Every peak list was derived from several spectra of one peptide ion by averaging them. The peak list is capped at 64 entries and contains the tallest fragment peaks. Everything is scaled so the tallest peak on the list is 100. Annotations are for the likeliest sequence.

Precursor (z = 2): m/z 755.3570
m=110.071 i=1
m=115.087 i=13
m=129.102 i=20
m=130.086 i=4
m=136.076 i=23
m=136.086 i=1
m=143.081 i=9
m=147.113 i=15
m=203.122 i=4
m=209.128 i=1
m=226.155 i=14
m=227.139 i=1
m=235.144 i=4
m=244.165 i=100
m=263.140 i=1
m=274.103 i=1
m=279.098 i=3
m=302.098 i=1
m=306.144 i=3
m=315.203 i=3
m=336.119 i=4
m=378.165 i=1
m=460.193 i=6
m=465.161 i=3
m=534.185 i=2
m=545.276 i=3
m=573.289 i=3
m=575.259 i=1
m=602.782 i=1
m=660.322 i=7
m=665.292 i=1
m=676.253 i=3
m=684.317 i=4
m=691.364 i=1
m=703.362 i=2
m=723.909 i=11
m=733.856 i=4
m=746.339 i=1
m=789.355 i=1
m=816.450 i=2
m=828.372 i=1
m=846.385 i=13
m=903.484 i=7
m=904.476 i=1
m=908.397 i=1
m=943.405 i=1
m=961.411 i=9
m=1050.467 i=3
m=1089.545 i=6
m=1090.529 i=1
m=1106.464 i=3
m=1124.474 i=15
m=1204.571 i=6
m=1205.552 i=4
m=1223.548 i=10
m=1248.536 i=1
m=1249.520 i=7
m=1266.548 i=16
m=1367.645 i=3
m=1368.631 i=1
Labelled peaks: y1 +K = 147.113; y2 +P = 244.165; y5 +DTD = 575.259; y6 +K = 703.362; y7 +L = 816.450; y8 +S = 903.484; y10 +GE = 1089.545; y10 2+ = 545.276; y11 +D = 1204.571; y11 2+ = 602.782; y12 +Y = 1367.645; y12 2+ = 684.317; b1 +[Carbamyl]-V = 143.081; b2 +Y = 306.144; b9 = 1050.467; b11 +TD = 1266.548; y1-H2O = 129.102; y1-NH3 = 130.086; y2-H2O = 226.155; y2-NH3 = 227.139; b6-H2O = 676.253; b7-H2O = 789.355; b11-H2O = 1248.536; b11-NH3 = 1249.520; a1 = 115.087; precursor-H2O 2+ = 746.339; internal GES = 274.103; internal YD = 279.098; internal DGE = 302.098; internal YDG = 336.119; internal YDGE = 465.161; Imm-Y = 136.076; y8 iso1 = 904.476; y12 iso1 = 1368.631
Match: [Carbamyl]-VYDGESLKDTDPK [99%]
Modifications: carbamylation on the N-terminus
Calculated monoisotopic mass: 1508.6995 Da
Matched intensity: 72%
Protein's organism: Escherichia coli

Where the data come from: In terms of species, the sample is from Escherichia coli. These are HCD spectra.